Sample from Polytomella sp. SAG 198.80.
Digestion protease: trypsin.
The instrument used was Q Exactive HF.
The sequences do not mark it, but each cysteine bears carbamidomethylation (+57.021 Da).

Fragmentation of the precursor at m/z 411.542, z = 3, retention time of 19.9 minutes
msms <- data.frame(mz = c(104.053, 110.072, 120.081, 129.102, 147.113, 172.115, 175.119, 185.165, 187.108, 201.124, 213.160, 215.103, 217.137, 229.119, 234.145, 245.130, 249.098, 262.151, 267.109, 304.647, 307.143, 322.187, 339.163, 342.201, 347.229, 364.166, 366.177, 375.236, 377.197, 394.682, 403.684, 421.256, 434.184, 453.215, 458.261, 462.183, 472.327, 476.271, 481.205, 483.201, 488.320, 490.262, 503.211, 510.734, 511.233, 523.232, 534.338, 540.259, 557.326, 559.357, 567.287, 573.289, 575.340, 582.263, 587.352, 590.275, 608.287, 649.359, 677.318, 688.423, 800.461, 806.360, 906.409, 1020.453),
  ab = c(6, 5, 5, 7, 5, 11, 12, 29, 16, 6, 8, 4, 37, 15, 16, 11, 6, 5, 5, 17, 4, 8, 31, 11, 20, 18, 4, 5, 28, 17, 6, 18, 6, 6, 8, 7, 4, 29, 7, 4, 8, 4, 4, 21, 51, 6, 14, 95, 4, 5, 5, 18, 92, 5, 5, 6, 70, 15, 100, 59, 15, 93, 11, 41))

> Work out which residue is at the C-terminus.
Arginine, written R.

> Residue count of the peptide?
It contains 10 residues.

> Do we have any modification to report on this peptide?
No, none to report.

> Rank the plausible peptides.
VIDVEHYAMR
How sure: very high

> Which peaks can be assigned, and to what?
  104.053 immonium M
  110.072 immonium H
  175.119 y1
  185.165 a2
  187.108 int(DV-28)
  201.124 int(ID-28)
  213.160 b2
  215.103 int(DV)
  229.119 int(ID)
  249.098 int(EH-18)
  267.109 int(EH)
  339.163 y5(2+)
  366.177 int(VEH)
  377.197 y3
  394.682 y6-18(2+)
  403.684 y6(2+)
  453.215 y7(2+)
  481.205 int(DVEH)
  510.734 y8(2+)
  523.232 y4-17
  540.259 y4
  677.318 y5
  806.360 y6
  1020.453 y8